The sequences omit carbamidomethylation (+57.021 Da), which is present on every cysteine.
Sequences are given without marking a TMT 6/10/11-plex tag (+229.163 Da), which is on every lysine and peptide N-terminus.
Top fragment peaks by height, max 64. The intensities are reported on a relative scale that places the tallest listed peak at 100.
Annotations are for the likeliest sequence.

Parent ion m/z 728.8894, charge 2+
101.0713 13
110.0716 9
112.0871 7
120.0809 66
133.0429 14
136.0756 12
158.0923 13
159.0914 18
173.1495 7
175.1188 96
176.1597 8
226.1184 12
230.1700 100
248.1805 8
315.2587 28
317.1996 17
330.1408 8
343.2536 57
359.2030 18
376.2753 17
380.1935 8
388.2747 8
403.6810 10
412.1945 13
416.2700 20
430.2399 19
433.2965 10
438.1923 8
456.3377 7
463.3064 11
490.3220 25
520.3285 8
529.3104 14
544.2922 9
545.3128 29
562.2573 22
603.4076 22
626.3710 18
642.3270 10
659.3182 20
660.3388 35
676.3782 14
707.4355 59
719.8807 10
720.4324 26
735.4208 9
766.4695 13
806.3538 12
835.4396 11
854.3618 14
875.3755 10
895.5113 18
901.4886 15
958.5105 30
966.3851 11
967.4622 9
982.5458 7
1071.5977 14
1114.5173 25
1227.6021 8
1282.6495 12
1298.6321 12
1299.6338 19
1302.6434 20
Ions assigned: 101.07: Q immonium; 112.09: R-NH3 immonium; 120.08: F immonium; 136.08: Y immonium; 158.09: y1-NH3+; 175.12: y1+; 230.17: cleaved tag; 315.26: a1+; 330.14: y3-NH3+; 343.25: b1+; 490.32: b2+; 562.26: y5+; 603.41: b3+; 719.88: p-H2O++; 766.47: b4+; 854.36: y7+; 895.51: b5+; 982.55: b6+; 1114.52: y9+; 1282.65: b9+
Candidate: LFLYESQGDR, 0.99
Molecular formula: C63[13C]4H102N15[15N]O20
Monoisotopic mass: 1455.7561 Da
Mass error: +5.6 ppm
Cleavages seen: 7 of 9
Protein match: MBL fold metallo-hydrolase (DQK91_14995, A0A6P1ZEC7)
Neutral mass: 1455.764 Da
Order not shown by the fragments: Q7-D9

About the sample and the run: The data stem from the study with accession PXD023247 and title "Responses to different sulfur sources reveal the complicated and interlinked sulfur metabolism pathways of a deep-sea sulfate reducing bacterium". Taxonomy: Oceanidesulfovibrio marinus. Recorded for this sample: run type: fraction series; strain: CS1; material: cells. The enzyme used for digestion was trypsin. Recorded with HCD fragmentation (instrument: Q Exactive Plus).